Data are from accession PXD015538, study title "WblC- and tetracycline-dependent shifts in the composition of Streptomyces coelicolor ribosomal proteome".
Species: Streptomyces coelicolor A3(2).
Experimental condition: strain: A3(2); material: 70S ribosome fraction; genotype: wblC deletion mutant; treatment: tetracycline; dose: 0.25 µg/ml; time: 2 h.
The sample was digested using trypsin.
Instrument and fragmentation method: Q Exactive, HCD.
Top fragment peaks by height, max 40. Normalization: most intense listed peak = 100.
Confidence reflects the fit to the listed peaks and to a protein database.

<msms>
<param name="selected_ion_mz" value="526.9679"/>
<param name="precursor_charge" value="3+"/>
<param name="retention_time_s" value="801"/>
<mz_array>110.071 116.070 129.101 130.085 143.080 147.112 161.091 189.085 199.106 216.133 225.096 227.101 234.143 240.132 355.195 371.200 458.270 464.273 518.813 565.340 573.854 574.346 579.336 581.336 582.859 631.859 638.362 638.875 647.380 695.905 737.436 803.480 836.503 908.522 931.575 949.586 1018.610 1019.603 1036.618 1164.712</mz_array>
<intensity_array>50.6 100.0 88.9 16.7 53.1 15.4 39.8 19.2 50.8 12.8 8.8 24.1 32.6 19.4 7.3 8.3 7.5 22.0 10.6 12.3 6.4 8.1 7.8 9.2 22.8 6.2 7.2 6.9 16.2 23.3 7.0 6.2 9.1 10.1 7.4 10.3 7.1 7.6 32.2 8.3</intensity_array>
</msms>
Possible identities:
1. STPEKSLVRPLHSK 0.99
Modified residues: none
Precursor error: -4.5 ppm
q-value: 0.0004
Protein: Large ribosomal subunit protein uL2 (rplB, Q9L0D7)
Neutral mass: 1577.882 Da
Annotation:
129.101: y1-H2O
199.106: TP internal
110.071: immonium H
161.091: a2
234.143: y2
1036.618: y9
227.101: PE internal
695.905: y12++
582.859: y10++
464.273: y12+++
189.085: b2
130.085: y1-NH3
647.380: y11++
147.112: y1
216.133: y2-H2O
518.813: y9++
949.586: y8
581.336: y5
836.503: y7
225.096: HS internal
371.200: y3
1164.712: y10
574.346: y10-NH3++
931.575: y8-H2O
355.195: PEK internal
1018.610: y9-H2O
737.436: y6
573.854: y10-H2O++